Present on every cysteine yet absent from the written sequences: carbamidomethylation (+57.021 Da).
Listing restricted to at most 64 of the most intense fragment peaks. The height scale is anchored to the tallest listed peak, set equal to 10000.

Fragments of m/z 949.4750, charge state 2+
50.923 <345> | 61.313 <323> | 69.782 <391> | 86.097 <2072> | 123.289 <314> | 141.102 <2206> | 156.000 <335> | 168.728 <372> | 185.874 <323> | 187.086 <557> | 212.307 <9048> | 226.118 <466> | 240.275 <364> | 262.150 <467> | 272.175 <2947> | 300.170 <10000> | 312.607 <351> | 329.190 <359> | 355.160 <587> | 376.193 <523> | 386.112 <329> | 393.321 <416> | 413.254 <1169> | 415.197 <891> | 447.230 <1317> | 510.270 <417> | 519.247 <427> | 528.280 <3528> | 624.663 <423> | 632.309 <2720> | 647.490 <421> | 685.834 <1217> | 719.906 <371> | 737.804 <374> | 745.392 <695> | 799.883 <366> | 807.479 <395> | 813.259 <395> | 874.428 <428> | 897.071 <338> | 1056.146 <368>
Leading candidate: IWLDPQEAAEIGQANSR, 0.99
PTMs: none
Chemical formula: C82H128N24O28
Monoisotopic mass: 1896.9330 Da
Mass error: +1.3 ppm
Share of listed intensity explained: 60%
Cleavages seen: 9 of 16
Source protein: Ribosomal protein L19 (CNAG_04448, J9VSC8)
Residues: 22-38
Neutral mass: 1896.935 Da
Residues the ladder does not order: I1-W2, P5-A9, G12-Q13, S16-R17
Peaks accounted for: y(2) +SR = 262.150, y(3) +N = 376.193, y(4) +A = 447.230, y(6) +GQ = 632.309, y(7) +I = 745.392, y(8) +E = 874.428, y(13)++ = 685.834, y(15)++ +LD = 799.883, b(2) +IW = 300.170, b(3) +L = 413.254, b(4) +D = 528.280, b(4)-H2O = 510.270, a(2) = 272.175, int PQ = 226.118, int PQE = 355.160, int WLD = 415.197, Imm-L/I = 86.097

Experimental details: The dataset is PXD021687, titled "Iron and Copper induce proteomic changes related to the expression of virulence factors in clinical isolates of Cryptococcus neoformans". The sample was prepared from Cryptococcus neoformans VNI. Experimental condition: strain: clinical isolate 2807 (VNI); material: cytoplasmic protein extract of yeast cells; medium: minimal medium. Protein cleavage by trypsin. Tandem mass spectra were obtained on Q Exactive HF.